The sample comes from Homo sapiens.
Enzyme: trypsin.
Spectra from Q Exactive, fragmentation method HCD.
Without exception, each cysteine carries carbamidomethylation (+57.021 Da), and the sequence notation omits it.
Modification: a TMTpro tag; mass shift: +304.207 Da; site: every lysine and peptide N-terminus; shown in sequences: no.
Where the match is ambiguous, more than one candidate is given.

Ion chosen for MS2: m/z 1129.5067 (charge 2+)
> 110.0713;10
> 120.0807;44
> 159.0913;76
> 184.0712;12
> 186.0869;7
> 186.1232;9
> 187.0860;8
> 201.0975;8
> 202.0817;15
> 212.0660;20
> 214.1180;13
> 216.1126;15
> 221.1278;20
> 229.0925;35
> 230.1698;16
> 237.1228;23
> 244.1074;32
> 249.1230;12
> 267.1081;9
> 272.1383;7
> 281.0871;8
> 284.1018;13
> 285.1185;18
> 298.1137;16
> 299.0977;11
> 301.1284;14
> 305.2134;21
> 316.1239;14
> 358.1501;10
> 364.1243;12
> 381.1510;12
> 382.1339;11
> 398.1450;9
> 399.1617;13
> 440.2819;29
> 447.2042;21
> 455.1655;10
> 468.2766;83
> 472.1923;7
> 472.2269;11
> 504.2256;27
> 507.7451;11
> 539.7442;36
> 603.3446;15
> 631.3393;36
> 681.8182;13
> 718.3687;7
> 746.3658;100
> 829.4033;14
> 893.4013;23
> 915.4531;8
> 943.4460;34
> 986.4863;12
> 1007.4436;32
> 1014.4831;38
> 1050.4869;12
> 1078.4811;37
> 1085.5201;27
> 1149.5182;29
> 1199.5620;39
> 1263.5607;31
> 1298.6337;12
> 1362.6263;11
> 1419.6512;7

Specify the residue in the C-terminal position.
Alanine, i.e. A.

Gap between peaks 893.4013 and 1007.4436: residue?
Spacing 114.0423 -> asparagine (N), residue mass 114.0429.

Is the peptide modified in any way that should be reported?
Yes, the peptide has oxidation on M4.

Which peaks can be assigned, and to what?
237.1228,y2 +FA
468.2766,b1 +Y
631.3393,b2 +Y
746.3658,b3 +D
893.4013,b4 +M(ox)
1007.4436,b5 +N
1078.4811,b6 +A
1149.5182,b7 +A
1263.5607,b8 +N
1362.6263,b9 +V
1419.6512,b10 +G
829.4033,b4-CH4SO
943.4460,b5-CH4SO
1014.4831,b6-CH4SO
1085.5201,b7-CH4SO
1199.5620,b8-CH4SO
1298.6337,b9-CH4SO
440.2819,a1
603.3446,a2
718.3687,a3
1050.4869,a6
184.0712,internal NS-H2O
186.0869,internal NA
186.1232,internal NV-CO
201.0975,internal NN-CO
202.0817,internal NS
214.1180,internal NV
216.1126,internal GW-CO
221.1278,internal TF-CO
229.0925,internal NN
244.1074,internal GW
249.1230,internal TF
298.1137,internal NNS-H2O
301.1284,internal WN
316.1239,internal NNS
358.1501,internal GWN
472.1923,internal GWNN
120.0807,imm(F)
159.0913,imm(W)
305.2134,whole tag

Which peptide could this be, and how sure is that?
1. YYDM(ox)NAANVGWNNSTFA (almost certain, 99%)

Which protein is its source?
Macrophage migration inhibitory factor (MIF, P14174), residues 99 to 115.

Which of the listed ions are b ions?
b1, b2, b3, b4, b5, b6, b7, b8, b9 and b10.

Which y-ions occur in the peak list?
y2.

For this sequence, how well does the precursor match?
We calculate m/z 1129.5108, so the error is -3.6 ppm.